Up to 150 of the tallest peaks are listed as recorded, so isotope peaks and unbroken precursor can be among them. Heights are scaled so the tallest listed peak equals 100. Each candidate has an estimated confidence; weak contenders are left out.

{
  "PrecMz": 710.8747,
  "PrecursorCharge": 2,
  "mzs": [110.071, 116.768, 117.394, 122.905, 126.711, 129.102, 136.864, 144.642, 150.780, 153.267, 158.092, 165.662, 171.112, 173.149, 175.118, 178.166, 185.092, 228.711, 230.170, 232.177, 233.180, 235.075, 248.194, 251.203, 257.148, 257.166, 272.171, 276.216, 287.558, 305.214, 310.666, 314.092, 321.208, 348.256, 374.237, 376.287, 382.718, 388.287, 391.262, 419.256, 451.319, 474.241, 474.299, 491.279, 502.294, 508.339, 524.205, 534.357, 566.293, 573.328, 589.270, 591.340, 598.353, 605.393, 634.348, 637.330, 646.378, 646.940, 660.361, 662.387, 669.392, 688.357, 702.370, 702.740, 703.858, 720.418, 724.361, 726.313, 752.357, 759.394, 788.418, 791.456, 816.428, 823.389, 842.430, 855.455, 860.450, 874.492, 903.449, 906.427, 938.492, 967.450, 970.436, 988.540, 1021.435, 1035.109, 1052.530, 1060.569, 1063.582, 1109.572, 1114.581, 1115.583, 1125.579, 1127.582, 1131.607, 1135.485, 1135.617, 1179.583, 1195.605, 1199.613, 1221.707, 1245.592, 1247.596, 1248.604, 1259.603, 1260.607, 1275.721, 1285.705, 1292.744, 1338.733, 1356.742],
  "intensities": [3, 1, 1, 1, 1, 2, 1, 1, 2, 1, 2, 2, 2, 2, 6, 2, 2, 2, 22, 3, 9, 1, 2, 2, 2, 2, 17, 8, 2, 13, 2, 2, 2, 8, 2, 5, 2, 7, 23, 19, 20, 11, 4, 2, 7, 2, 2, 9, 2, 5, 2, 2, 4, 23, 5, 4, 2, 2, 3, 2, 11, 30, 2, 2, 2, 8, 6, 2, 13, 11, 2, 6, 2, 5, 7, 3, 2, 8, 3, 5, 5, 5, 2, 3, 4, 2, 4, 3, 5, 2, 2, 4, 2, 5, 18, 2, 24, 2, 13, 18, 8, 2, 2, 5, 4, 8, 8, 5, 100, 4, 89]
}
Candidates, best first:
1. (tmtpro)-NM(ox)ADAM(ox)K(tmtpro), probability 0.90
Elemental formula: C46[13C]14H103N11[15N]4O19S2
Theoretical neutral mass: 1419.7347 Da
Precursor mass error: +0.1 ppm
Intensity explained: 30%
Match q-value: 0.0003
Taxon: Mus musculus
Neutral mass: 1419.735 Da
Explained peaks: y1 (451.319), y2 (598.353), y3 (669.392), y5 (855.455), b1 (419.256), b2 (566.293), b3 (637.330), b4 (752.357), b5 (823.389), b6 (970.436), y2-CH4SO (534.357), y3-CH4SO (605.393), y4-CH4SO (720.418), y5-CH4SO (791.456), y6-CH4SO (938.492), b2-CH4SO (502.294), b3-CH4SO (573.328), b4-CH4SO (688.357), b5-CH4SO (759.394), b6-CH4SO (906.427), a1 (391.262), a4 (724.361), cleaved tag (305.214)

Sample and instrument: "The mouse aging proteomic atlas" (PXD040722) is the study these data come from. Species: Mus musculus. Digested with trypsin. Spectra were acquired on Orbitrap Fusion Lumos.